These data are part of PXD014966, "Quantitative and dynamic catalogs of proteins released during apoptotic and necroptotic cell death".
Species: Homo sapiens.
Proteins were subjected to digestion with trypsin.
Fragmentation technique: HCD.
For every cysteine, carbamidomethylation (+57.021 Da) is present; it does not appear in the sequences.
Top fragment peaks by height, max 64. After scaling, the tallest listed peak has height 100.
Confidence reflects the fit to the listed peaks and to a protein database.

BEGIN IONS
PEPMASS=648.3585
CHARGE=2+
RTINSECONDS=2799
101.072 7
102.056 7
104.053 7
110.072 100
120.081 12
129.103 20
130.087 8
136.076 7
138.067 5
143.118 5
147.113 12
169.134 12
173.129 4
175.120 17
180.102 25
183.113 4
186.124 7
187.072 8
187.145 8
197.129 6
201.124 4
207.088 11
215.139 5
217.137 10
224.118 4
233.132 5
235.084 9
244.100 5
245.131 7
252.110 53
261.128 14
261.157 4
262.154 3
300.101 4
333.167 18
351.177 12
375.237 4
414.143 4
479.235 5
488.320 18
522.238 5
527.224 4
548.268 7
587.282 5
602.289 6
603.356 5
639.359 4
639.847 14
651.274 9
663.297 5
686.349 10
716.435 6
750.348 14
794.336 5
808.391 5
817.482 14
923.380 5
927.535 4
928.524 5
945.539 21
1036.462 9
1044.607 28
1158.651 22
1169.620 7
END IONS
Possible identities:
* HNVQTLDIISR (prob. 0.99)
Modifications: none; Chemical formula: C55H94N18O18; Mass error: +2.4 ppm; Cleavages seen: 9 of 10; Protein: Amidophosphoribosyltransferase (PPAT, Q06203); Residues: 261-271; Observed mass: 1294.702 Da; Stretches of unproven order: L6-D7
Peak identities: 101.072 immonium Q, 110.072 immonium H, 173.129 internal IS-CO, 175.120 y1, 183.113 internal IS-H2O, 187.145 internal TL-CO, 197.129 internal TL-H2O, 201.124 internal IS, 215.139 internal TL, 224.118 a2, 235.084 b2-NH3, 252.110 b2, 262.154 y2, 333.167 b3-H2O, 351.177 b3, 375.237 y3, 479.235 b4, 488.320 y4, 639.359 precursor-H2O²⁺, 639.847 precursor-NH3²⁺, 716.435 y6, 808.391 b7, 817.482 y7, 927.535 y8-H2O, 945.539 y8, 1044.607 y9, 1158.651 y10
Further peaks fit a co-eluting peptide: LM(+15.99)IEMDGTENK (2+, m/z 648.79): 147.113 y1, 261.128 b2, 261.157 y2, 548.268 y5, 663.297 y6, 794.336 y7, 923.380 y8, 1036.462 y9